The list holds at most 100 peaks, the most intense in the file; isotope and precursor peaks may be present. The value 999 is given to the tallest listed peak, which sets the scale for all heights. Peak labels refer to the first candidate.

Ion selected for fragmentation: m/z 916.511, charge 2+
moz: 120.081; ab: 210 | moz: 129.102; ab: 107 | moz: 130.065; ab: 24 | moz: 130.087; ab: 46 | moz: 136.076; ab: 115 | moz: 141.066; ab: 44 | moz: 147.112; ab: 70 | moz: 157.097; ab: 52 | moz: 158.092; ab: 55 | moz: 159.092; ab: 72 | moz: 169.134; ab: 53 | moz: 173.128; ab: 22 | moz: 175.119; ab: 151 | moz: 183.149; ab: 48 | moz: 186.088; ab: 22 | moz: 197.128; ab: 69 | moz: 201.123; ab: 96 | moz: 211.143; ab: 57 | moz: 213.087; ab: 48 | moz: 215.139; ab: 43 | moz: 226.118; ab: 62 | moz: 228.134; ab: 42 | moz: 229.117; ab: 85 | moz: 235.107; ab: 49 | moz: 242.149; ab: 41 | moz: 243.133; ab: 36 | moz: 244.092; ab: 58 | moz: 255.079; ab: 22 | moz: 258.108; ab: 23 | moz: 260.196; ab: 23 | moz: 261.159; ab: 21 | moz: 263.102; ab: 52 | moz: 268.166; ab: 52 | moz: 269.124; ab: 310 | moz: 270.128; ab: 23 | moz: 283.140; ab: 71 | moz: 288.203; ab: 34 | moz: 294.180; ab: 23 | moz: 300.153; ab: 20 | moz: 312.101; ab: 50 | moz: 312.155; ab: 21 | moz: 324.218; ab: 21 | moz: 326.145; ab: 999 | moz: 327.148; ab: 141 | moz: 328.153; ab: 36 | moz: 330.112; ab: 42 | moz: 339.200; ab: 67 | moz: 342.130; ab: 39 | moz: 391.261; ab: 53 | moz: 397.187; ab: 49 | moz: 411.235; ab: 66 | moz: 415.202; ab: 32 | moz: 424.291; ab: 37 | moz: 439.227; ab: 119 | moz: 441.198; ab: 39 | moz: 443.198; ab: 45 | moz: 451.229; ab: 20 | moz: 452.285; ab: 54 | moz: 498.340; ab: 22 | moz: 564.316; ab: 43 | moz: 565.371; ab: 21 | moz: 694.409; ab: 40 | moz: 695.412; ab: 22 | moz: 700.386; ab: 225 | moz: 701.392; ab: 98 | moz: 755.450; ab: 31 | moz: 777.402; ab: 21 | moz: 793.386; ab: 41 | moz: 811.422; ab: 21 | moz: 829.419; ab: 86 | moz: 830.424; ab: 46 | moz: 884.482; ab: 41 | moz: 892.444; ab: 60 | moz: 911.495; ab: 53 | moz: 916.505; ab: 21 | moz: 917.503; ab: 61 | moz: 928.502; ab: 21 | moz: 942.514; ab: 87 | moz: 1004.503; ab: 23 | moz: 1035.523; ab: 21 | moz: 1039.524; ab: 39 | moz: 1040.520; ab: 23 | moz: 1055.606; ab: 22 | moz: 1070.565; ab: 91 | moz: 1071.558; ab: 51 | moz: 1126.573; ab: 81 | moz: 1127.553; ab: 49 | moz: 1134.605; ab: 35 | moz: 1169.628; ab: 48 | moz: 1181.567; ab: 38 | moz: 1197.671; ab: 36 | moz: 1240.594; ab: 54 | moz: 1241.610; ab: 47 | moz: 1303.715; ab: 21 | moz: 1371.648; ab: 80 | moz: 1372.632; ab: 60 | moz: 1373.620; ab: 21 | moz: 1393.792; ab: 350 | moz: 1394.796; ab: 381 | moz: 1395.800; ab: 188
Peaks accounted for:
mz,ion
147.11,y1
260.20,y2
700.39,y6
942.51,y8
1197.67,y11
1393.79,y13
141.07,b1
269.12,b2
326.15,b3
439.23,b4
129.10,y1-H2O
130.09,y1-NH3
811.42,y7-H2O
411.24,a4
916.51,precursor²⁺
242.15,internal VAA
268.17,internal GIP
339.20,internal PVAA
342.13,internal EPD
441.20,internal PDEV
452.29,internal PVAAL
565.37,internal PVAALL
270.13,b2 M+1
327.15,b3 M+1
328.15,b3 M+2
701.39,y6 M+1
1394.80,y13 M+1
1395.80,y13 M+2
Candidates, best first:
* [Carbamyl]-PQGIPVAALLEPDEVLK	99%
Modifications: carbamylation on the N-terminus
Calculated monoisotopic mass: 1831.0091 Da
Intensity explained: 51%
Cleavages seen: 9 of 16
Protein match: Gem-associated protein 4 (GEMIN4, P57678)

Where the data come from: Sample species: Homo sapiens. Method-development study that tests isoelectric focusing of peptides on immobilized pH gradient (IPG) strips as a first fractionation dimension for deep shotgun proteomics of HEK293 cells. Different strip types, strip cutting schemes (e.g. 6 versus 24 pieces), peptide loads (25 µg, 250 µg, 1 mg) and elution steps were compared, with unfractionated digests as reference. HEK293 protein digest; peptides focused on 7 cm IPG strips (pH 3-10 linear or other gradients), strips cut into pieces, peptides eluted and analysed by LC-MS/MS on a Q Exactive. The sample: run type: fraction series; strain: HEK293; material: cells; dose: 250 µg peptide; fraction: 01. The digest was prepared with trypsin. Fragmented by HCD.